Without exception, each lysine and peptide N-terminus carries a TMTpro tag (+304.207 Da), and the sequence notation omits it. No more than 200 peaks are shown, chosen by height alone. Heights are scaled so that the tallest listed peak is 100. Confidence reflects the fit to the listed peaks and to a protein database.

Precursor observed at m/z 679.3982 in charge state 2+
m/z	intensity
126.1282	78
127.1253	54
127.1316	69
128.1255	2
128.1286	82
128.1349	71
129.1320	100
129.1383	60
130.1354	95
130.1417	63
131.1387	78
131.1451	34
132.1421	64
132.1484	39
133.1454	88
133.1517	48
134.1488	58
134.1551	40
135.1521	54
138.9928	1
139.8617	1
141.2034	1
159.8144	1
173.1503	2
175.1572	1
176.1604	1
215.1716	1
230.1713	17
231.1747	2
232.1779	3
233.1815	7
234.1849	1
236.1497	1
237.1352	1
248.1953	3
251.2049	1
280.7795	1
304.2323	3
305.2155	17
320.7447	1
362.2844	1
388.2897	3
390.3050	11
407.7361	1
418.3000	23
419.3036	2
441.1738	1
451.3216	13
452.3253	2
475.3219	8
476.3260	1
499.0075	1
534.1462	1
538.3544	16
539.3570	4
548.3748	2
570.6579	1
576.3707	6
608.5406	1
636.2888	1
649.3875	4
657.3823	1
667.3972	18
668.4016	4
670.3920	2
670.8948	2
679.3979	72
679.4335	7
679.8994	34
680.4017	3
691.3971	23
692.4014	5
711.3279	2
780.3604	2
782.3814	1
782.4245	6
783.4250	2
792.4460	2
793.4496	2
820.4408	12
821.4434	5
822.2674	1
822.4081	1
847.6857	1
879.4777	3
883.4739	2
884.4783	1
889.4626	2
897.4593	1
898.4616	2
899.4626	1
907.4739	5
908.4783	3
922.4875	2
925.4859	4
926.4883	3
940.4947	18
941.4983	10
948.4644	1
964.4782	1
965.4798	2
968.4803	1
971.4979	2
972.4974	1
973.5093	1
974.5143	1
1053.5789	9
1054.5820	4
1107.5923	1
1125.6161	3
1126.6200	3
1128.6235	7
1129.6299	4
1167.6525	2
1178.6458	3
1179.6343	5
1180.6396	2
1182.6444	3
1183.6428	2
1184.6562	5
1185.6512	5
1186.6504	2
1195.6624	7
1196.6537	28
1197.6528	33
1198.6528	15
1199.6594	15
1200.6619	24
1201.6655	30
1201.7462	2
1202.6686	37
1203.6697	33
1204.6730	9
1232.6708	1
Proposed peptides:
1. LGTDESK: 0.99
Modifications: only the fixed ones
Elemental formula: C46[13C]14H102N10[15N]4O20
Precursor mass error: +5.3 ppm
Intensity explained: 79%
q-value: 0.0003
From protein: Annexin A11 (Anxa11, P97384)
Taxon: Mus musculus
Fragment assignments: 126.1282 (reporter); 127.1253 (reporter); 127.1316 (reporter); 128.1255 (reporter); 128.1286 (reporter); 128.1349 (reporter); 129.1320 (reporter); 129.1383 (reporter); 130.1354 (reporter); 130.1417 (reporter); 131.1387 (reporter); 131.1451 (reporter); 132.1421 (reporter); 132.1484 (reporter); 133.1454 (reporter); 133.1517 (reporter); 134.1488 (reporter); 134.1551 (reporter); 135.1521 (reporter); 305.2155 (cleaved tag); 390.3050 (a1); 418.3000 (b1); 419.3036 (b1 isotope); 451.3216 (y1); 452.3253 (y1 isotope); 475.3219 (b2); 476.3260 (b2 isotope); 538.3544 (y2); 539.3570 (y2 isotope); 548.3748 (a3); 576.3707 (b3); 649.3875 (y3-H2O); 667.3972 (y3); 668.4016 (y3 isotope); 670.3920 (precursor-H2O++); 670.8948 (precursor-H2O++ isotope); 679.3979 (precursor++); 679.8994 (precursor++ isotope); 680.4017 (precursor++ 2nd isotope); 691.3971 (b4); 692.4014 (b4 isotope); 782.4245 (y4); 783.4250 (y4 isotope); 792.4460 (a5); 793.4496 (a5 isotope); 820.4408 (b5); 821.4434 (b5 isotope); 879.4777 (a6); 883.4739 (y5); 884.4783 (y5 isotope); 889.4626 (b6-H2O); 907.4739 (b6); 908.4783 (b6 isotope); 922.4875 (y6-H2O); 940.4947 (y6); 941.4983 (y6 isotope)

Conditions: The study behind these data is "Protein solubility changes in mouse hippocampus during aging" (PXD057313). organism=Mus musculus. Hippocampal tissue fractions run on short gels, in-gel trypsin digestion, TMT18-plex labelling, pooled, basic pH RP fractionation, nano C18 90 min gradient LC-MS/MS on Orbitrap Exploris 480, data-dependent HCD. Conditions of this sample: run type: fraction series; material: hippocampus; fraction: 40. Protein digestion was performed with trypsin. Setup: Orbitrap Exploris 480, HCD.